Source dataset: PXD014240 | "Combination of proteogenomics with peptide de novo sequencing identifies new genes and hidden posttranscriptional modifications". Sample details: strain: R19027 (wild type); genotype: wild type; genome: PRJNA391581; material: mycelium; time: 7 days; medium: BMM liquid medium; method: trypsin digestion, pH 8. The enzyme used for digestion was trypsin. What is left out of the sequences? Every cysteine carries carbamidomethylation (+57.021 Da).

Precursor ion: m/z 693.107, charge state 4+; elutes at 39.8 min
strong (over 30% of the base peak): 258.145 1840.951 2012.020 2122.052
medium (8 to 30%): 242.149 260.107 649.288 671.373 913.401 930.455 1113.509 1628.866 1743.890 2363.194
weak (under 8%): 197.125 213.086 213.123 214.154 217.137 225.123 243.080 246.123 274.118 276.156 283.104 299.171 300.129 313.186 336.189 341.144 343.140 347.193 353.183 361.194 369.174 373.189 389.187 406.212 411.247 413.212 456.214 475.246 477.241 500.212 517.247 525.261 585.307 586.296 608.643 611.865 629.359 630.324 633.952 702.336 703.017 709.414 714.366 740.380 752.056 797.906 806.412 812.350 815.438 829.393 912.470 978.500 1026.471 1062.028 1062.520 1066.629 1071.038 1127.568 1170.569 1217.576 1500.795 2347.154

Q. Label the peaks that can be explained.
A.
mz,ion
276.156,y2+ +EK
347.193,y3+ +A
475.246,y4+ +Q
671.373,y6+ +PV
336.189,y6++
1066.629,y10+
611.865,y11++ +R
1500.795,y13+ +YD
1628.866,y14+ +Q
1743.890,y15+ +D
1840.951,y16+ +P
2012.020,y18+ +GN
258.145,b3+ +SGL
389.187,b4+ +M
517.247,b5+ +Q
630.324,b6+ +L
806.412,y14-NH3++
912.470,y16-NH3++
2122.052,y19-H2O+
1062.028,y19-NH3++
2363.194,y21-H2O+
500.212,b5-NH3+
740.380,b7-H2O+
213.086,int PD
214.154,int QL-CO
242.149,int QL
260.107,int MQ
299.171,int LQG
300.129,int QGN
341.144,int PDQ
373.189,int LMQ
413.212,int LQGN

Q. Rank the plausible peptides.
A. SGLMQLQGNPDQYDRPVAKPVQAEK
ID confidence: 99%

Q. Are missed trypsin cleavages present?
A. None were missed.

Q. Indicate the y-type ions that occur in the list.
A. y2, y3, y4, y6, y10, y11, y13, y14, y15, y16 and y18.

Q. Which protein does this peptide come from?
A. uS12 prolyl 3,4-dihydroxylase (SMACR_00456, A0A8S8ZSL8), residues 292 to 316.

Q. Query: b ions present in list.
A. b3, b4, b5 and b6.